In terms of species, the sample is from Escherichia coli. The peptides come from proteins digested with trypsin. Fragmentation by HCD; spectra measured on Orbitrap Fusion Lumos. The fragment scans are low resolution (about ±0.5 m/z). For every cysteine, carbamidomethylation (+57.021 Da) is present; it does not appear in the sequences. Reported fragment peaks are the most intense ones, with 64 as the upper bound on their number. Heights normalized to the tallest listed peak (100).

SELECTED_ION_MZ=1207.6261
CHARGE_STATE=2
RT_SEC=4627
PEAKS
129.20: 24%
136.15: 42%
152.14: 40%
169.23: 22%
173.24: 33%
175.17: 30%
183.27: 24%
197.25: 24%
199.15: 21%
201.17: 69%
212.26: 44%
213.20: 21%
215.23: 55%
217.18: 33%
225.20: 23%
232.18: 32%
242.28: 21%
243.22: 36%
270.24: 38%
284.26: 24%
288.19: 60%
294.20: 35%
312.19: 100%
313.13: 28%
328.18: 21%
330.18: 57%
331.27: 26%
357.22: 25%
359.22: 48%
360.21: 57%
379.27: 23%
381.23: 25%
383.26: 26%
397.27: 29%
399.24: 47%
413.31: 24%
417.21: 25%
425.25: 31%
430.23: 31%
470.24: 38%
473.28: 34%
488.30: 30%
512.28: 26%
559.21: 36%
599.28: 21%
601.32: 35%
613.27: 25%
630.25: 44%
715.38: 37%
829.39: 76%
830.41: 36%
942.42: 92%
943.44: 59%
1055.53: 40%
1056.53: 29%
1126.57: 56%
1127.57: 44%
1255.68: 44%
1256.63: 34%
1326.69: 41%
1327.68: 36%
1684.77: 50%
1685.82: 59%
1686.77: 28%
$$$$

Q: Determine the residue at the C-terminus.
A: Arginine [R].

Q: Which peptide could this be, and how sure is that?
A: EISLSEAPNFAEAIINNQIQGR
Match confidence: fairly confident
Also possible: -

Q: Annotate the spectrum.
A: y1 = 175.17, a2 = 215.23, b2-H2O = 225.20, y2 = 232.18, b2 = 243.22, b3-H2O = 312.19, b3 = 330.18, y3 = 360.21, b4-H2O = 425.25, y4 = 473.28, b5-H2O = 512.28, y5 = 601.32, y6 = 715.38, y7 = 829.39, y7 M+1 = 830.41, y8 = 942.42, y8 M+1 = 943.44, y9 = 1055.53, y9 M+1 = 1056.53, y10 = 1126.57, y10 M+1 = 1127.57, y11 = 1255.68, y11 M+1 = 1256.63, y12 = 1326.69, y12 M+1 = 1327.68, y15 = 1684.77, y15 M+1 = 1685.82

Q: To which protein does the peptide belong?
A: Probable acrylyl-CoA reductase AcuI (acuI, P26646), residues 297 to 318.

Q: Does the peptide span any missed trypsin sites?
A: None were missed.